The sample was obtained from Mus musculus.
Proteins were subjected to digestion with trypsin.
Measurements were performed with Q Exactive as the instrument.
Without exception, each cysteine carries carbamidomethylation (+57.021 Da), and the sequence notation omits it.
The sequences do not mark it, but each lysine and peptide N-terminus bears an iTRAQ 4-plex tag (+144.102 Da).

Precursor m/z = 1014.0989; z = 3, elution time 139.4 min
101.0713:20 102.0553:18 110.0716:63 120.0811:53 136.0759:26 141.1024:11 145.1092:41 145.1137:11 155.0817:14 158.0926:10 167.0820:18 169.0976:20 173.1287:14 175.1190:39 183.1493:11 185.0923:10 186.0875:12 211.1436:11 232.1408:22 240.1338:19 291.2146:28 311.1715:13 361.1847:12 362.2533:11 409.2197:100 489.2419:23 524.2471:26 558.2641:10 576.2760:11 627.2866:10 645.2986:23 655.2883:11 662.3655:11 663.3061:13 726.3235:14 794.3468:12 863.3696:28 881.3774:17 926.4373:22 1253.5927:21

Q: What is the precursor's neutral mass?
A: With 1.00728 as the proton mass, (m/z − 1.00728) × 3 = 3039.275 Da.

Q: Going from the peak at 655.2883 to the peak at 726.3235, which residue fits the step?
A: Observed difference: 71.0352. Matching residue: alanine (A). Residue mass: 71.0371.

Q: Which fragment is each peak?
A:
175.12: y1
409.22: y3
524.25: y4
655.29: y5
726.32: y6
926.44: y8
645.30: y11 2+
232.14: b1
361.18: b2
489.24: b3
576.28: b4
663.31: b5
794.35: b6
881.38: b7
158.09: y1-NH3
558.26: b4-H2O
863.37: b7-H2O
186.09: int GQ
101.07: imm(Q)
102.06: imm(E)
110.07: imm(H)
120.08: imm(F)
145.11: whole tag

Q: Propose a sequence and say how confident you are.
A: SEQSSMSIEFGQES(+79.97)PEHSLAMDFSR
Conf.: strong, 90%

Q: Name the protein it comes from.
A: Microtubule-associated protein 1B (Map1b, P14873), residues 1636 to 1660.

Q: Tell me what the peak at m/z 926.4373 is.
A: The ion y8 accounts for m/z 926.4373: the last 8 residues (SLAMDFSR), charge 1+.

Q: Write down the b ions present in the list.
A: b1, b2, b3, b4, b5, b6 and b7.